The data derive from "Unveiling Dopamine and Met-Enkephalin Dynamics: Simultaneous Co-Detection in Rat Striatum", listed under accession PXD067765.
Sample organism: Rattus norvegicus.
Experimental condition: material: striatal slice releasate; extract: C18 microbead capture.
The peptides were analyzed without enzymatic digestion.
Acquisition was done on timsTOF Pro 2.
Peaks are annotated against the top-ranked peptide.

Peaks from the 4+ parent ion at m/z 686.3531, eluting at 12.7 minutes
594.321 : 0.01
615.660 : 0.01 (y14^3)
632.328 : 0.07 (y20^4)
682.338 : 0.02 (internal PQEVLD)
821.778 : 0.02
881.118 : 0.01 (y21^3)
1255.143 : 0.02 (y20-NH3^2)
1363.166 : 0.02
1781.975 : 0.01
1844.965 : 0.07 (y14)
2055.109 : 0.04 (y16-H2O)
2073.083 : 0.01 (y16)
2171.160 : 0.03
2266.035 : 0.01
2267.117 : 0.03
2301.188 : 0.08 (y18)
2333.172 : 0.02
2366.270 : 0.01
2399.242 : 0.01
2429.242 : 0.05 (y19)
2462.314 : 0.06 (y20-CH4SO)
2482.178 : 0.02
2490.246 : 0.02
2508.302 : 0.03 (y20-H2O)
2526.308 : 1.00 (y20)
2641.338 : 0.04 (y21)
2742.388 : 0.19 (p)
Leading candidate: TDPQEVLDM[Oxidation]RNKIREQNRQDIK
Confidence: 90%
Alternatives: nothing close
PTMs: oxidation on M9 | Elemental formula: C112H192N38O40S | Precursor mass error: -1.7 ppm | Share of listed intensity explained: 89% | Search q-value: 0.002 | Taxon: Rattus norvegicus | Order not fixed by the main ion series: E5-V6, L7-D8, M9-K22